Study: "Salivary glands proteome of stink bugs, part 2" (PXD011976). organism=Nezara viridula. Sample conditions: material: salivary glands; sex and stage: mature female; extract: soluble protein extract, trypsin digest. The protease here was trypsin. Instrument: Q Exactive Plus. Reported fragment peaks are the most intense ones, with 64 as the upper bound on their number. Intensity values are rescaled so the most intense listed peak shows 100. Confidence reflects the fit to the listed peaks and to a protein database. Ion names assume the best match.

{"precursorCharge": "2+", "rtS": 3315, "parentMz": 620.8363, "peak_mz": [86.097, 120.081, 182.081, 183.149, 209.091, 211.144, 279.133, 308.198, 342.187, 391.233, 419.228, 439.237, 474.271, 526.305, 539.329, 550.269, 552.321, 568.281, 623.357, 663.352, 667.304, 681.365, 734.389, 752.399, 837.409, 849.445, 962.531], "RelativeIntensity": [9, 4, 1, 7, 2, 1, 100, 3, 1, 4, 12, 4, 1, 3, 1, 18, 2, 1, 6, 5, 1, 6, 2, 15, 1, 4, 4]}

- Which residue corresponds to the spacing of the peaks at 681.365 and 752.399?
  Taking the difference yields 71.034, in agreement with alanine (A), residue mass 71.037.

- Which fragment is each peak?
  m/z 86.097: imm L/I
m/z 182.081: y1
m/z 183.149: internal PI-CO
m/z 209.091: b2-H2O
m/z 211.144: internal PI
m/z 279.133: y2
m/z 308.198: internal PPI
m/z 419.228: b4-H2O
m/z 439.237: internal PPIM
m/z 526.305: internal PIMLA
m/z 550.269: b5-H2O
m/z 552.321: internal PPIML
m/z 568.281: b5
m/z 623.357: internal PPIMLA
m/z 663.352: b6-H2O
m/z 681.365: b6
m/z 734.389: b7-H2O
m/z 752.399: b7
m/z 849.445: b8
m/z 962.531: b9

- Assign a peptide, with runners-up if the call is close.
  EPPIMLAPIPY (0.99)

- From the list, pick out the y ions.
  y1 and y2.